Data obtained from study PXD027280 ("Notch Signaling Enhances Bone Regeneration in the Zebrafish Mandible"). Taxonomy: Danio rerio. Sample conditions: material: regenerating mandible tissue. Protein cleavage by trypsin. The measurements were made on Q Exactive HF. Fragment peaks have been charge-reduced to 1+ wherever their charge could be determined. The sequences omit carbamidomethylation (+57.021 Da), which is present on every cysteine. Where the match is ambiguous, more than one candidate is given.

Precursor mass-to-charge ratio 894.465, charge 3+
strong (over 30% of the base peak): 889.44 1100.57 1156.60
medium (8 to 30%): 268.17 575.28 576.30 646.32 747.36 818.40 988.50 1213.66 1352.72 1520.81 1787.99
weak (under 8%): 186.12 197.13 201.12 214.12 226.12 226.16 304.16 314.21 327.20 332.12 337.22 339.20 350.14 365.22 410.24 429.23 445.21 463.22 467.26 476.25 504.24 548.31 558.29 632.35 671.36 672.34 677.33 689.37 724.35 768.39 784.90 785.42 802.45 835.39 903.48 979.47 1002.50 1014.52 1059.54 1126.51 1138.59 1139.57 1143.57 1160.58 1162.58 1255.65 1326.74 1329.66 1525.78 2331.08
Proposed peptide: NVISAFGLTEEPAPVPAVAATAAAEER
ID confidence: 99%
Competing matches: nothing close
PTMs: none; Molecular formula: C118H189N31O40; Theoretical neutral mass: 2680.3708 Da; Matched intensity: 68%; Order not fixed by the main ion series: N1-V2, S4-G7, T9-E11, P12-A13, A24-E25, E26-R27
Annotation: 186.12 -> a2; 197.13 -> int(PV); 201.12 -> int(IS); 214.12 -> b2; 268.17 -> int(APV); 304.16 -> y2; 327.20 -> b3; 339.20 -> int(PAVA); 365.22 -> int(PAPV); 410.24 -> int(PAVAA); 467.26 -> b5-H2O; 504.24 -> y4; 575.28 -> y5; 646.32 -> y6; 671.36 -> b7-H2O; 672.34 -> b7-NH3; 689.37 -> b7; 747.36 -> y7; 785.42 -> b8-NH3; 802.45 -> b8; 818.40 -> y8; 889.44 -> y9; 988.50 -> y10; 1014.52 -> b10-H2O; 1059.54 -> y11; 1138.59 -> y12-H2O; 1139.57 -> y12-NH3; 1143.57 -> b11-H2O; 1156.60 -> y12; 1255.65 -> y13; 1329.66 -> b13; 1352.72 -> y14; 1520.81 -> y16; 1525.78 -> b15